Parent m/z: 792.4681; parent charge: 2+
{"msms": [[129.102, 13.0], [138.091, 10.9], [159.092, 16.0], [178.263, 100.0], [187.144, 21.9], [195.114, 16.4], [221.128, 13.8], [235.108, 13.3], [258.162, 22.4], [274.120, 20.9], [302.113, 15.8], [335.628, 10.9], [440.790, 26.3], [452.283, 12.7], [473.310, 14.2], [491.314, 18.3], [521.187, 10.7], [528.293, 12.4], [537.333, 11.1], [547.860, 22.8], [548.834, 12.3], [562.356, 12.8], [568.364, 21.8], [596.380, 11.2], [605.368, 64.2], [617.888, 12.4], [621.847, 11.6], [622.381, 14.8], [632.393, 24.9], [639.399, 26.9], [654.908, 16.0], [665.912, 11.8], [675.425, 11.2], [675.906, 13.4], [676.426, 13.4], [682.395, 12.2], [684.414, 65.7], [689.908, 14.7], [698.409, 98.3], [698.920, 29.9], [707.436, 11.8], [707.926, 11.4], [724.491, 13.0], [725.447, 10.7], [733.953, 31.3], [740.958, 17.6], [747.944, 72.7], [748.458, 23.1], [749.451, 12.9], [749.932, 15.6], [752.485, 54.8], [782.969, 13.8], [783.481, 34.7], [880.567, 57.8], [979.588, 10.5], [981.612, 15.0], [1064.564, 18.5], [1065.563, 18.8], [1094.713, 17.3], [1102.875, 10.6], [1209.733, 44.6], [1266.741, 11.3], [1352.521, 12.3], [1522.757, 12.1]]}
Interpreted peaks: 707.436 [y12^2]; 568.364 [b5]; 639.399 [b6]; 752.485 [b7]; 880.567 [b8]; 440.790 [b8^2]; 981.612 [b9]; 491.314 [b9^2]; 1094.713 [b10]; 547.860 [b10^2]; 1209.733 [b11]; 605.368 [b11^2]; 698.409 [b12^2]; 747.944 [b13^2]; 698.920 [y12-17^2]; 689.908 [b12-17^2]; 274.120 [int. DW-28]; 302.113 [int. DW]; 159.092 [immonium W]
Match: [Acetyl]-AGRKLALKTIDWVA [0.98]
PTMs: acetylation on the N-terminus | Calculated mass: 1582.9195 Da | Precursor error: +1.3 ppm | Bond coverage: 10 of 13 | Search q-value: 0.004 | Protein's organism: Homo sapiens

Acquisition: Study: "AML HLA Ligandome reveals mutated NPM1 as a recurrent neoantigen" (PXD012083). The analysed material came from Homo sapiens. No protease was added before measurement. Precursors were fragmented using HCD.